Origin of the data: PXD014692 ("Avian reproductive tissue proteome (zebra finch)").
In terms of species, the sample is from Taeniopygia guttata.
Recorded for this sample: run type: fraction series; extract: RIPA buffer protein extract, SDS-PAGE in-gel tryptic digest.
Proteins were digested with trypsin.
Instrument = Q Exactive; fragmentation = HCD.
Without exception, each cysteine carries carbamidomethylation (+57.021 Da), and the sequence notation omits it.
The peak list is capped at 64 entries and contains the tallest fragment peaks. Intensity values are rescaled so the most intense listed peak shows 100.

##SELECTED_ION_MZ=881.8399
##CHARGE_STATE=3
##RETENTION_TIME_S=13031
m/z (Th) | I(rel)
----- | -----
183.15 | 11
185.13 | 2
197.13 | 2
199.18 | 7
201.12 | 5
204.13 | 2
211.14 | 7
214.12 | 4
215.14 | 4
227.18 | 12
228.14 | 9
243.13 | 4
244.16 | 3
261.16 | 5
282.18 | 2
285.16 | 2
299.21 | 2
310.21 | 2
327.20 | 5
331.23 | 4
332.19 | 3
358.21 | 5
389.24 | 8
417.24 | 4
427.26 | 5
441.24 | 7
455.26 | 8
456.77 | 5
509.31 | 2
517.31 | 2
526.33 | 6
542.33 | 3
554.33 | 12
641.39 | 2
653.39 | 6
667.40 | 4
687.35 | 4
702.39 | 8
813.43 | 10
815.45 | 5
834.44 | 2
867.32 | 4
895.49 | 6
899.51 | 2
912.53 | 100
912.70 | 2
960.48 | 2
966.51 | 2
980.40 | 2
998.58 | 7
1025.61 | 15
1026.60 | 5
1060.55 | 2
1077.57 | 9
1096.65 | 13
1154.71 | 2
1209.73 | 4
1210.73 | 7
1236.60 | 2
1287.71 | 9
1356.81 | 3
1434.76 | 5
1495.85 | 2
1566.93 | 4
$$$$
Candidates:
1. GGLVGAVVGGFYPIFLAIPLNASLAAR, probability 99%
Modifications: none; Bond coverage: 13 of 26; Measured neutral mass: 2642.498 Da
Assignments: y9 (912.53), y10 (1025.61), y11 (1096.65), b7 (554.33), internal-PI-CO (183.15), b12 (1077.57), b3 (228.14), b14 (1287.71), b6 (455.26), y7 (702.39), internal-PI (211.14), b8 (653.39), a7 (526.33), y9-NH3 (895.49), b4 (327.20), internal-IF (261.16), y9++ (456.77), b15 (1434.76), internal-SL (201.12), internal-PIF (358.21), y12 (1209.73), y15 (1566.93), internal-VGG (214.12), internal-FLA (332.19), internal-PIFLA (542.33), y13 (1356.81), internal-LA (185.13), y5 (517.31), internal-AIP (282.18), a4 (299.21)